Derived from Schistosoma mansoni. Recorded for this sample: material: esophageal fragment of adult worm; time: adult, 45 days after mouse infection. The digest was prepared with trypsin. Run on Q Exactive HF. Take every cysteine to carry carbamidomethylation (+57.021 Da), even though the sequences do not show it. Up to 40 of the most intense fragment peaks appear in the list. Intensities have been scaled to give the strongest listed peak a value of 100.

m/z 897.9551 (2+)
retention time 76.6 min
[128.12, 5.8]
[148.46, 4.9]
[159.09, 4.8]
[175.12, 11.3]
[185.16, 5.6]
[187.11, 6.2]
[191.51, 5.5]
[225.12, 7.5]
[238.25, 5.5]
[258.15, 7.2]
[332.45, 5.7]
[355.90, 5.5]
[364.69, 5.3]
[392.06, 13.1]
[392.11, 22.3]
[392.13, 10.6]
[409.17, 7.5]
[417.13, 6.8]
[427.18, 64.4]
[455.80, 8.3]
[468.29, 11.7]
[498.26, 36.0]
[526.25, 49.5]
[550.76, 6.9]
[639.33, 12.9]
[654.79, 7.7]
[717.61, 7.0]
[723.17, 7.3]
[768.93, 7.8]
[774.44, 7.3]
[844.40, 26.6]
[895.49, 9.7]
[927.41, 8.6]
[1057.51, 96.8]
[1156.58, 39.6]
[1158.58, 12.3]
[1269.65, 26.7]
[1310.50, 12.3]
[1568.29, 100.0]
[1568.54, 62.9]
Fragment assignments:
175.12,y1 +R
468.29,y4 +PPV
844.40,y7 +ECS
1057.51,y9 +NV
1156.58,y10 +V
1269.65,y11 +L
225.12,b2 +(pyro)-QL
427.18,b4 +SD
526.25,b5 +V
639.33,b6 +L
409.17,b4-H2O
498.26,a5
Leading candidate: (pyro)-QLSDVLVNVECSPPVR
Estimated probability: 99%
PTMs: cyclisation to pyroglutamate on the N-terminus | Backbone bonds with an ion: 8 of 15 | From protein: Putative importin beta-1 (G4VHN1) | Protein's organism: Schistosoma mansoni | Stretches of unproven order: Q1-L2, S3-D4, N8-V9, E10-S12, P13-V15